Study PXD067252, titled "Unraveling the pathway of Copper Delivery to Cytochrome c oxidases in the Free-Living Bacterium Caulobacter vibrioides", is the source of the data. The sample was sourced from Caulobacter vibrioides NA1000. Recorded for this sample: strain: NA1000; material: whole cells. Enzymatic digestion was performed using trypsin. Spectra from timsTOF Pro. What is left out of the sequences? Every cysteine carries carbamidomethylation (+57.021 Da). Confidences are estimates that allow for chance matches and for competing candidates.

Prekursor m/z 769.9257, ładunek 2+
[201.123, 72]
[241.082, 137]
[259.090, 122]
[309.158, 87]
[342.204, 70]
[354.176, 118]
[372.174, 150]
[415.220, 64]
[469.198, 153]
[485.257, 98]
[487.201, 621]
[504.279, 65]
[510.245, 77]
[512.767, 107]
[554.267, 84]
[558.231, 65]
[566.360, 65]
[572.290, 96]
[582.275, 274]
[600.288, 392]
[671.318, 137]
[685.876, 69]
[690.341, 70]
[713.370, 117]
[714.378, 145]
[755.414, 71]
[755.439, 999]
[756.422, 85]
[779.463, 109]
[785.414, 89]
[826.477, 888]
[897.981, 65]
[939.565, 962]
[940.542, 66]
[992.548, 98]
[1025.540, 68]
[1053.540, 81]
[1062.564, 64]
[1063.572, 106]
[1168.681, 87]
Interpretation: EEIDIIAPAVEALR
Certainty: probable
Molecular formula: C68H115N17O23; Monoisotopic mass: 1537.8352 Da; Mass error: +1.1 ppm; Matched intensity: 68%; Cleavages seen: 6 of 13; Observed mass: 1537.837 Da; Order not fixed by the main ion series: P8-R14
Ion assignments:
y7 755.439
y8 826.477
y9 939.565
b2 259.090
b3 372.174
b4 487.201
b5 600.288
b6 713.370
b2-H2O 241.082
b4-H2O 469.198
b5-H2O 582.275
a5 572.290
int. IDI 342.204